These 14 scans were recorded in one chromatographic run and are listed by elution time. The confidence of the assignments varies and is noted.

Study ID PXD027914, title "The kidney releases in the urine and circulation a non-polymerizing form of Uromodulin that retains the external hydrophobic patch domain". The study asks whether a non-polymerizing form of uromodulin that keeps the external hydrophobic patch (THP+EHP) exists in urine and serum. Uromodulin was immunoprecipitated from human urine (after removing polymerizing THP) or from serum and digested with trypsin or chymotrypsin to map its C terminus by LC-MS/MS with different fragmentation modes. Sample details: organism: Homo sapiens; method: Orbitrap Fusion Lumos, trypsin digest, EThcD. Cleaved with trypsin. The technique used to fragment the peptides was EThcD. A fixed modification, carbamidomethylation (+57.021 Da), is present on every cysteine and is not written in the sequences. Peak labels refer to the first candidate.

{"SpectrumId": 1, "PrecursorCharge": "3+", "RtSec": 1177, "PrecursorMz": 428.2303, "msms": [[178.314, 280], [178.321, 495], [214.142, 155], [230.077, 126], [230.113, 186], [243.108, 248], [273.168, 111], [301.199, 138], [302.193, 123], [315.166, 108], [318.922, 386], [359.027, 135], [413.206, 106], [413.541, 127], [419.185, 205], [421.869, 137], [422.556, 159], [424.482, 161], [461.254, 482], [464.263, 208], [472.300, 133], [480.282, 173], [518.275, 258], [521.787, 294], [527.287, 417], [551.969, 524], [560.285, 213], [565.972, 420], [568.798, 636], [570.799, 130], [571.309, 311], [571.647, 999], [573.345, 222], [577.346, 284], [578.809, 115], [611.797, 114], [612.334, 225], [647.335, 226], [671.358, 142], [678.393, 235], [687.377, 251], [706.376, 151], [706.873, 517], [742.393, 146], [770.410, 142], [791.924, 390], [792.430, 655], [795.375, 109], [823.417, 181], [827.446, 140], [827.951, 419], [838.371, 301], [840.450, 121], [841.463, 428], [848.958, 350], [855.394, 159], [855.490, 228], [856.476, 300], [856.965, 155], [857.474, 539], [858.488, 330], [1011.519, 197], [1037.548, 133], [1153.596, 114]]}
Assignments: y10 2+ at 527.287, z3 at 273.168, z8 at 823.417, z10 at 1037.548, b2 at 230.113, c6 at 647.335, c9 at 1011.519, c11 at 1153.596, prec-NH3 3+ at 422.556
Assignment: TQLTDAHINAAK (confidence 90%)
Chemical formula: C54H91N17O19
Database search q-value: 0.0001

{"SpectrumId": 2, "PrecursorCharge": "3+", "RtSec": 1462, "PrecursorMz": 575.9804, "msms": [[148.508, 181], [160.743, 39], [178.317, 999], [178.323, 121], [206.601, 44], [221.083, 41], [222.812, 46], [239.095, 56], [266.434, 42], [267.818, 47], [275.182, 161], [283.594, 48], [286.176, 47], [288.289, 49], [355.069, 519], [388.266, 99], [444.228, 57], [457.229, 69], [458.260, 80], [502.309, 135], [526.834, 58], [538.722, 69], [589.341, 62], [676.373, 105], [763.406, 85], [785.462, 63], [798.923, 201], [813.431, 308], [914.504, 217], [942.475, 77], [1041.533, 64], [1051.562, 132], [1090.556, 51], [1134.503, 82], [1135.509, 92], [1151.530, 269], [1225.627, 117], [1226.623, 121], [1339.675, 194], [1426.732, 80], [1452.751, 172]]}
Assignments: z8 at 785.462, z9 at 914.504, z10 at 1051.562, z12 at 1225.627, z13 at 1339.675, z14 at 1452.751, c2 at 275.182, c3 at 388.266, c4 at 502.309, c5 at 589.341, c6 at 676.373, c7 at 813.431, c8 at 942.475, c9 at 1041.533, c11 at 1226.623, c13 at 1426.732, c14 2+ at 763.406, c15 2+ at 798.923, y6-NH3 2+ at 286.176
Assignment: RTLNSSHEVNALSVAK (confidence 99%)
Chemical formula: C72H124N24O25
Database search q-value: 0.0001

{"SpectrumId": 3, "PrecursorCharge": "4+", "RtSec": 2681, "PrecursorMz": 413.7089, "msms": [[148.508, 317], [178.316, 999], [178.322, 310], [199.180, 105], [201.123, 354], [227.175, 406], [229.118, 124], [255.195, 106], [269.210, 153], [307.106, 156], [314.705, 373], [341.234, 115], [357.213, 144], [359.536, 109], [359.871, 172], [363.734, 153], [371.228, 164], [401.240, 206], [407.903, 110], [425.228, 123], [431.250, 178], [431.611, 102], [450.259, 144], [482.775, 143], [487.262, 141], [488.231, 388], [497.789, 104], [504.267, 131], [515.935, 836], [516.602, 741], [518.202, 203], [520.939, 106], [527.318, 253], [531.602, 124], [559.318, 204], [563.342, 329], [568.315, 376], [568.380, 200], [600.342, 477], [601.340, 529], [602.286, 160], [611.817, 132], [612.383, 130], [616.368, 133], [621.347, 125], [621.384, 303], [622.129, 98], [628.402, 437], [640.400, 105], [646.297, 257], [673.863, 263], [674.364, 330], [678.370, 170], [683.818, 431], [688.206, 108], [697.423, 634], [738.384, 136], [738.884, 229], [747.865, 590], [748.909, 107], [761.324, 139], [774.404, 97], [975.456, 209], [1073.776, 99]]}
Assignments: z3 at 450.259, z4 at 563.342, z5 at 678.370, z8 2+ at 504.267, z9 2+ at 568.315, z11 2+ at 673.863, z12 2+ at 738.384, c2 at 307.106, c4 at 518.202, c5 at 646.297, c6 at 761.324, c8 at 975.456, c8 2+ at 488.231, c10 2+ at 602.286, c11 2+ at 683.818, c12 2+ at 747.865, int(KDL) at 357.213, z11 2+ M+1 at 674.364, z12 2+ M+1 at 738.884
Assignment: CENPKDLTDLYKR (confidence 99%)
Chemical formula: C70H114N20O24S
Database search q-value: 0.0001

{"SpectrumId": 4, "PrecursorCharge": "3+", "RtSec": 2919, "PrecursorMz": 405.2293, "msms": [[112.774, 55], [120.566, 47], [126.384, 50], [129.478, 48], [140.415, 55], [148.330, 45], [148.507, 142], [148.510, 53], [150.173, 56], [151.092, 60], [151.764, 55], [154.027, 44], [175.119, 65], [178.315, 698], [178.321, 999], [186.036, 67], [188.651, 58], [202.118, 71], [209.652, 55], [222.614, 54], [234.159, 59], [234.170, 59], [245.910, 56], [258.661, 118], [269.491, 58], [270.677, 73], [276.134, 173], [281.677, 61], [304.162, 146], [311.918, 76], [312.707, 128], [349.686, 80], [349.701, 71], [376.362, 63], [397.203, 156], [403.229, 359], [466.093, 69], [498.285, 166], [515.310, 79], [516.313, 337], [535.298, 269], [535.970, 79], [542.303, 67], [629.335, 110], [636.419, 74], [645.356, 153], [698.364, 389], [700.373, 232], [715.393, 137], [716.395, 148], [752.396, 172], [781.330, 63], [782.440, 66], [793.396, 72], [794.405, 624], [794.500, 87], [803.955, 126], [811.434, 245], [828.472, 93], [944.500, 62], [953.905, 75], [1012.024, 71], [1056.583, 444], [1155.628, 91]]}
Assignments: y1 at 175.119, y2 at 304.162, y3 at 403.229, y3 2+ at 202.118, y4 at 516.313, y4 2+ at 258.661, y5 at 645.356, y6 at 716.395, z5 at 629.335, z6 at 700.373, z8 at 944.500, b4 at 498.285, b6 at 698.364, b6 2+ at 349.686, c4 at 515.310, c6 at 715.393, c7 at 828.472, c9 at 1056.583
Assignment: RPLMAEIVER (confidence 99%)
Chemical formula: C52H92N16O15S
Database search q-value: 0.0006

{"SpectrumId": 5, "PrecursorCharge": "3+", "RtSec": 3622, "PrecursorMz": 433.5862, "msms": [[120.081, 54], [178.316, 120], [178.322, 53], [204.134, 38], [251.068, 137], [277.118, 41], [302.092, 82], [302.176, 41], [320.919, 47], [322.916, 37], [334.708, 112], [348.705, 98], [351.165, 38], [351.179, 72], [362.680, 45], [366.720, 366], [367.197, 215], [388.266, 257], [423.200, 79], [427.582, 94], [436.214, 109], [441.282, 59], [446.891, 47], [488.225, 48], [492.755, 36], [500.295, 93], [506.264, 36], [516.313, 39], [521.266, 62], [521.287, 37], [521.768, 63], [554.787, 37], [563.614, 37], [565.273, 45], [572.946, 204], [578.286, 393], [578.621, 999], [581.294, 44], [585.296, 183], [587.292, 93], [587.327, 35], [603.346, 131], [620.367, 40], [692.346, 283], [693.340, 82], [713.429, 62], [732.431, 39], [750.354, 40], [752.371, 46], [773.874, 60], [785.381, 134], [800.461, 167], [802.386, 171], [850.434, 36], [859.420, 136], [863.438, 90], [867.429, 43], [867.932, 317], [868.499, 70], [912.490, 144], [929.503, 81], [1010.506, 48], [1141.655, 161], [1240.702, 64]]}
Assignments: y4 at 516.313, y5 at 603.346, y5 2+ at 302.176, z4 at 500.295, z5 at 587.327, b6 2+ at 348.705, c3 at 388.266, c6 at 713.429, c7 at 800.461, c8 at 929.503, c10 at 1141.655, prec-H2O 3+ at 427.582
Assignment: LTRDPLSEVIR (confidence 99%)
Chemical formula: C56H99N17O18
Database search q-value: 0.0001

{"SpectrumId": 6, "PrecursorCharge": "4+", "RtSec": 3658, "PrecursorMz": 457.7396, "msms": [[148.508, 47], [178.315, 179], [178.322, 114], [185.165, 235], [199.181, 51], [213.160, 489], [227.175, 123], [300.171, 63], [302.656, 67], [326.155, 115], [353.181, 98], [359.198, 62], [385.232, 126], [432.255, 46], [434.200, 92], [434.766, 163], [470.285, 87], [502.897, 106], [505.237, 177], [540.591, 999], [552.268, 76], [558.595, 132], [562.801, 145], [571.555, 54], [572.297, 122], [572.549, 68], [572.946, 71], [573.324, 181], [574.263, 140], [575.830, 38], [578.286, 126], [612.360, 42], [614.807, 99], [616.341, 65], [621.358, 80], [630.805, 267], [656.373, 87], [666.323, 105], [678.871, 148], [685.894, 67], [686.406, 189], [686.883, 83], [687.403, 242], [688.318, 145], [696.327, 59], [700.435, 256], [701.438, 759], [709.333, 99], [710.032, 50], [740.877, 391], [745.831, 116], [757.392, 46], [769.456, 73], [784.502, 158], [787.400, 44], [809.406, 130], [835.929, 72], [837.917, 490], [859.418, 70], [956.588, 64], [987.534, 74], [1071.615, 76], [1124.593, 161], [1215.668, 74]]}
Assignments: y10 2+ at 614.807, c15 2+ at 835.929, y13-NH3 2+ at 740.877
Assignment: SKDGVLFALHDDNLQR (confidence 60%)

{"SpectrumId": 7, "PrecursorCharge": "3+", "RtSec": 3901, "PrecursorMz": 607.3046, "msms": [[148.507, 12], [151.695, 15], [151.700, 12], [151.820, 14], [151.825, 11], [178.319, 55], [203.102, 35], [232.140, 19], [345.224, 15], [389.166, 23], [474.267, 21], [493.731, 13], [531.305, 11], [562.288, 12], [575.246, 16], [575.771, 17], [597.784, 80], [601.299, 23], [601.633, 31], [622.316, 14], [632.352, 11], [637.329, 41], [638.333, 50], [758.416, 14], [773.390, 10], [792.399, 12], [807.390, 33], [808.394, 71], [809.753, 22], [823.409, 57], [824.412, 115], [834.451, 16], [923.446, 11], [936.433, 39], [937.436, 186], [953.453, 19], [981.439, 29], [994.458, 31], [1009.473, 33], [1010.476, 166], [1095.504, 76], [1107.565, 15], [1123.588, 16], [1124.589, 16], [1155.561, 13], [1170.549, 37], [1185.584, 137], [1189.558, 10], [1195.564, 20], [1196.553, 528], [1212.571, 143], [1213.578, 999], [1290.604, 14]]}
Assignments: y7 at 834.451, z5 at 531.305, z6 at 632.352, b10 2+ at 493.731, c8 at 773.390, c11 at 1189.558, c12 at 1290.604, prec-H2O 3+ at 601.299, prec-NH3 3+ at 601.633
Assignment: DKANAAGQTEWTFVGPK (confidence 90%)
Chemical formula: C81H122N22O26
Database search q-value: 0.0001

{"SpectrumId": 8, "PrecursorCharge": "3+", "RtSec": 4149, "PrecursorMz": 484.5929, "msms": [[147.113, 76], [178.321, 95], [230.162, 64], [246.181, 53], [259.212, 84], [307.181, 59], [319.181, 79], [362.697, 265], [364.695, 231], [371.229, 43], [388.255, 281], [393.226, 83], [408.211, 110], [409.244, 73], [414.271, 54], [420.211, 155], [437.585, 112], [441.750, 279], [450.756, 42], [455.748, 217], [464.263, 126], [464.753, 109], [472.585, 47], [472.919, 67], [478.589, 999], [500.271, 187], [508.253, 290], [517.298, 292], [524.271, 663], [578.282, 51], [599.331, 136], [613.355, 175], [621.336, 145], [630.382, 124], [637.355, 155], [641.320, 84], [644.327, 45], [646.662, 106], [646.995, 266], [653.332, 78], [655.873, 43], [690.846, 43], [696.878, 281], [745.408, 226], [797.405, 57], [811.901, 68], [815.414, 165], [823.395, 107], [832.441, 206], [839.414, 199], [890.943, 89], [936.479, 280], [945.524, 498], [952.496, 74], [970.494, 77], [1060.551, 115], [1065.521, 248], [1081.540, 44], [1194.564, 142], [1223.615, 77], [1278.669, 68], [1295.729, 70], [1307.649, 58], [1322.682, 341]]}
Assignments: y1 at 147.113, y2 at 246.181, y3 at 409.244, y4 at 524.271, y5 at 637.355, y5 2+ at 319.181, y6 2+ at 362.697, y7 at 839.414, y7 2+ at 420.211, y8 at 952.496, y9 at 1081.540, z2 at 230.162, z3 at 393.226, z4 at 508.253, z5 at 621.336, z7 at 823.395, z8 at 936.479, z9 at 1065.521, z10 at 1194.564, z11 at 1307.649, b3 at 371.229, b4 at 500.271, b5 at 613.355, b5 2+ at 307.181, b6 2+ at 364.695, b7 at 815.414, b7 2+ at 408.211, b8 2+ at 464.753, b11 2+ at 653.332, c2 at 259.212, c3 at 388.255, c4 at 517.298, c5 at 630.382, c6 at 745.408, c7 at 832.441, c8 at 945.524, c9 at 1060.551, c10 at 1223.615, c11 at 1322.682, b7-H2O at 797.405, b8-H2O 2+ at 455.748, b11-H2O 2+ at 644.327, prec-H2O 3+ at 478.589
Assignment: KLEELDSLDYVK (confidence 50%); alternatively KLEEIDSLDYVK (confidence 50%)

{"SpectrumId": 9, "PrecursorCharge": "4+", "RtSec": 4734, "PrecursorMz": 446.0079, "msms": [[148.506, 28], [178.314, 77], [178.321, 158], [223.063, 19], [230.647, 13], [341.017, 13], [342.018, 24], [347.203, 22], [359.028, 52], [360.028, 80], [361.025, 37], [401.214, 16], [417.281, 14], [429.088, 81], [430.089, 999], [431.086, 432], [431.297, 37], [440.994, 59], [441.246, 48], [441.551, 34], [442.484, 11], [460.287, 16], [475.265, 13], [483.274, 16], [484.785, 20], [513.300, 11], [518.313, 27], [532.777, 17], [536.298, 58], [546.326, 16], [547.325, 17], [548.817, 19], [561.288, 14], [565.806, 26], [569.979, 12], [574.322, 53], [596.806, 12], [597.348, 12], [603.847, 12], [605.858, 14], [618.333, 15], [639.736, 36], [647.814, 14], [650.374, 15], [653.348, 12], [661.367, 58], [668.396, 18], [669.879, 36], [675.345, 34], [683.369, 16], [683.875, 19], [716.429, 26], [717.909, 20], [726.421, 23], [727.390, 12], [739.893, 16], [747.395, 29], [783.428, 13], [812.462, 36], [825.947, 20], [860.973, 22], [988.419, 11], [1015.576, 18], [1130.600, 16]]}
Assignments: y3 at 347.203, y4 at 460.287, y4 2+ at 230.647, z13 2+ at 683.369, z15 2+ at 783.428, b5 at 547.325, b13 2+ at 661.367, b13 3+ at 441.246, b14 2+ at 717.909, b16 3+ at 536.298, c4 at 417.281, c9 2+ at 484.785, c10 2+ at 513.300, c11 2+ at 548.817, c13 2+ at 669.879, c14 2+ at 726.421, c16 2+ at 812.462, y9-H2O 2+ at 475.265, z5+H at 574.322, z13 2+ M+1 at 683.875
Assignment: KALSFPLGHGALELATR (confidence 90%)
Chemical formula: C81H133N23O22
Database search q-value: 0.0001

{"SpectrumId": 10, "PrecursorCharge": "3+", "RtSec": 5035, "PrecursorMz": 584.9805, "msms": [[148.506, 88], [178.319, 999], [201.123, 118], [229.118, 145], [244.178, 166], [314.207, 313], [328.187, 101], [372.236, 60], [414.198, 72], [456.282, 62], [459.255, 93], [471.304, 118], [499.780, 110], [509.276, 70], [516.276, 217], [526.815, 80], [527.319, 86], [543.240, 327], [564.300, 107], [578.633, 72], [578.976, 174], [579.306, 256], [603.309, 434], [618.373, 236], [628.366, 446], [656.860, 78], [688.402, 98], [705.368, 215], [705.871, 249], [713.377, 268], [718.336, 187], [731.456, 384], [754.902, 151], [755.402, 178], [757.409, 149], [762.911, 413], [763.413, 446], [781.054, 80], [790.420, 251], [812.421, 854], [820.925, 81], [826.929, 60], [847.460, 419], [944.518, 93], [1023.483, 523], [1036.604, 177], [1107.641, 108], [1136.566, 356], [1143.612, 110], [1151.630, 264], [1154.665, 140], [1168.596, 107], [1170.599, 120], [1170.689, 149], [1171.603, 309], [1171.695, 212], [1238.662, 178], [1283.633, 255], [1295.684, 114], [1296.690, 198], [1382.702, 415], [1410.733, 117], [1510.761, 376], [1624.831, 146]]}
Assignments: y9 2+ at 526.815, y13 2+ at 713.377, y14 2+ at 762.911, z2 at 244.178, z3 at 372.236, z4 at 471.304, z5 at 618.373, z6 at 731.456, z9 at 1036.604, z10 at 1151.630, z11 at 1238.662, z12 at 1295.684, z13 2+ at 705.368, z14 2+ at 754.902, b2 at 229.118, b3 at 328.187, c4 at 459.255, c5 at 516.276, c6 at 603.309, c7 at 718.336, c10 at 1023.483, c11 at 1136.566, c12 at 1283.633, c13 at 1382.702, c14 at 1510.761, c15 2+ at 812.421, z12+H at 1296.690, z13+H at 1410.733, z15+H at 1624.831, a2 at 201.123, prec-H2O 3+ at 578.976, prec-NH3 3+ at 579.306, y9 2+ M+1 at 527.319, z13 2+ M+1 at 705.871, z14 2+ M+1 at 755.402, y14 2+ M+1 at 763.413
Assignment: IDVNGSDAHPLFVQLK (confidence 99%)
Chemical formula: C79H125N21O24
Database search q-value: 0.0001

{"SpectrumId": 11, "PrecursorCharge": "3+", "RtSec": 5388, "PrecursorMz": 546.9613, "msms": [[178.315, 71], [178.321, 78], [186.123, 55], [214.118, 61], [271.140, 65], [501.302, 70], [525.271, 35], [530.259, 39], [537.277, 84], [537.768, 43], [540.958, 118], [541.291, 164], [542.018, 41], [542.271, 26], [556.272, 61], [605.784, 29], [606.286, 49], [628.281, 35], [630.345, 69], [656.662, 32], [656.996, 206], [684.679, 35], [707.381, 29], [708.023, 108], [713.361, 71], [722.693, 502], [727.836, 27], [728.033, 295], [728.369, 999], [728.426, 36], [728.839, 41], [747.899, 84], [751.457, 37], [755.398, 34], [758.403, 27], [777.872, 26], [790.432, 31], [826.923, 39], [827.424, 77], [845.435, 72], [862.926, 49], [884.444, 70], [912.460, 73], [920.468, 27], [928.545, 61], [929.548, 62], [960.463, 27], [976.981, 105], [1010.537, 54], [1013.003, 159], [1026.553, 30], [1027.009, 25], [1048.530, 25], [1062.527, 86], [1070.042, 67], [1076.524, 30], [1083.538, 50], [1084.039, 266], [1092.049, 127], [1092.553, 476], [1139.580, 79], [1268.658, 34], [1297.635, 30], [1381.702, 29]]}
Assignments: y10 at 1026.553, z10 at 1010.537, z11 at 1139.580, z13 at 1381.702, z14 2+ at 747.899, c4 at 501.302, c5 at 630.345, c7 at 758.403, c8 at 845.435, c9 at 960.463, c12 at 1297.635, c14 2+ at 755.398, prec-H2O 3+ at 540.958, prec-H2O 3+ M+1 at 541.291
Assignment: QLLEEAGSDLSHIVK (confidence 90%)
Chemical formula: C71H119N19O25
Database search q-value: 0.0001

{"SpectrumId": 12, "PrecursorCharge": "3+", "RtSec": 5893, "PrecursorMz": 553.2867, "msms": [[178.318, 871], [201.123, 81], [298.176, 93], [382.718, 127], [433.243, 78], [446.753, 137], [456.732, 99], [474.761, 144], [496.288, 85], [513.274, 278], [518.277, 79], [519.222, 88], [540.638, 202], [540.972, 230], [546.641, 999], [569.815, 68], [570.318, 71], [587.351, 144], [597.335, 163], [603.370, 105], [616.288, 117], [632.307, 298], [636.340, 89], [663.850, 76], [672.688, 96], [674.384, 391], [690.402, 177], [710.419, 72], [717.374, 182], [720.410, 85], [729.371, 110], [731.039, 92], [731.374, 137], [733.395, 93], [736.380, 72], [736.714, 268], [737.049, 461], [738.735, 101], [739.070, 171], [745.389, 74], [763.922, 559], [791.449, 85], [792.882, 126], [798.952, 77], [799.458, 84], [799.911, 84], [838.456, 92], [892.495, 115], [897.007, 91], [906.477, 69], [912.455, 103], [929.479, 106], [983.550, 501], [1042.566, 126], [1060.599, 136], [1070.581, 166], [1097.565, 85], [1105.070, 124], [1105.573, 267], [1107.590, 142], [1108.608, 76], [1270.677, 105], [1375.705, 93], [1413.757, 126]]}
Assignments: y5 at 603.370, y6 at 690.402, y7 at 791.449, z5 at 587.351, z6 at 674.384
Assignment: MHLDDLAATSLETLK (confidence 60%)

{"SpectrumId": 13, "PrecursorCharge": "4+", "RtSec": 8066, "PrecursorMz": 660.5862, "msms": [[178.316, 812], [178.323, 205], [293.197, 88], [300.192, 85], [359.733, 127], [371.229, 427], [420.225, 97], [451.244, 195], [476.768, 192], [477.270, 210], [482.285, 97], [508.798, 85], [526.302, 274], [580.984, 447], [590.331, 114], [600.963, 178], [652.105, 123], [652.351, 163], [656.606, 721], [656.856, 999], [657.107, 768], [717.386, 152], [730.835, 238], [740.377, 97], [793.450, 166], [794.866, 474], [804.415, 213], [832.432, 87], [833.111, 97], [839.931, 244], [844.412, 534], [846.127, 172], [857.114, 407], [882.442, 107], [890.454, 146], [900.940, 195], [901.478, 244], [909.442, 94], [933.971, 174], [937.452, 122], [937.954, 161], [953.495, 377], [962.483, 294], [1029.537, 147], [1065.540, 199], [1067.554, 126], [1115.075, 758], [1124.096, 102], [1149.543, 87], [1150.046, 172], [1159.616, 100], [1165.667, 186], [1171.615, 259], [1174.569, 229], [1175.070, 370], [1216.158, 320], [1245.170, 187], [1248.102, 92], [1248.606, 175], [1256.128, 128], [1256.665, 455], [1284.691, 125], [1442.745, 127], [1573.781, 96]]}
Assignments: y12 2+ at 730.835, y13 2+ at 794.866, y15 2+ at 900.940, y15 3+ at 600.963, z8 at 953.495, z20 2+ at 1174.569, z21 2+ at 1248.102, b6 at 740.377, b7 2+ at 420.225, b8 2+ at 476.768, b9 2+ at 526.302, b10 2+ at 590.331, c2 at 293.197, c12 at 1442.745, c13 at 1573.781, c16 2+ at 937.452, c19 2+ at 1149.543, y9-H2O at 1065.540, b8 2+ M+1 at 477.270, c16 2+ M+1 at 937.954, c19 2+ M+1 at 1150.046, z20 2+ M+1 at 1175.070, z21 2+ M+1 at 1248.606
Assignment: KFFPGYVLVQMDMNEGTWHLVK (confidence 99%)
Chemical formula: C124H183N29O31S2
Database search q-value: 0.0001

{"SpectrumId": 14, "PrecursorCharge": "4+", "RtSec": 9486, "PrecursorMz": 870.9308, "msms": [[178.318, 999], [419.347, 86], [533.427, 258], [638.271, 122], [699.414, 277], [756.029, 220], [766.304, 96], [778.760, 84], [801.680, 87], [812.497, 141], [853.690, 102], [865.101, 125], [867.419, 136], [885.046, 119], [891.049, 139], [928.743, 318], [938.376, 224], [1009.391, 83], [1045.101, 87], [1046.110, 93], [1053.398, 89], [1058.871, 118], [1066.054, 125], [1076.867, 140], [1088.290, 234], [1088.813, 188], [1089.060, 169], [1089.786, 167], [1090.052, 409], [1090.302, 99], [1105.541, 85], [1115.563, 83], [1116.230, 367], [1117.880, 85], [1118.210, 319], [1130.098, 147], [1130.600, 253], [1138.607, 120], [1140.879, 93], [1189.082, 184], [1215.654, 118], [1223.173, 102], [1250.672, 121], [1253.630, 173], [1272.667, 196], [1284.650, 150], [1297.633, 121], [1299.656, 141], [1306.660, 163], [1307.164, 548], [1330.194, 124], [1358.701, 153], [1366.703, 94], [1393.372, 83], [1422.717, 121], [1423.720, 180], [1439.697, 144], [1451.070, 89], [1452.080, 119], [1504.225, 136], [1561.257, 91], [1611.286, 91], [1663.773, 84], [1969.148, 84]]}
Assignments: y22 2+ at 1223.173, z9 at 1105.541, z19 2+ at 1066.054, z20 2+ at 1130.098, z23 2+ at 1272.667, z26 2+ at 1422.717, c5 at 638.271, c8 at 938.376, c9 at 1053.398, c22 2+ at 1189.082, c30 3+ at 1117.880, c6-H at 766.304, c30 3+ M+1 at 1118.210, z20 2+ M+1 at 1130.600
Assignment: FCQANEGNDAVKEFVAPLAALNKEWGELTMK (confidence 60%)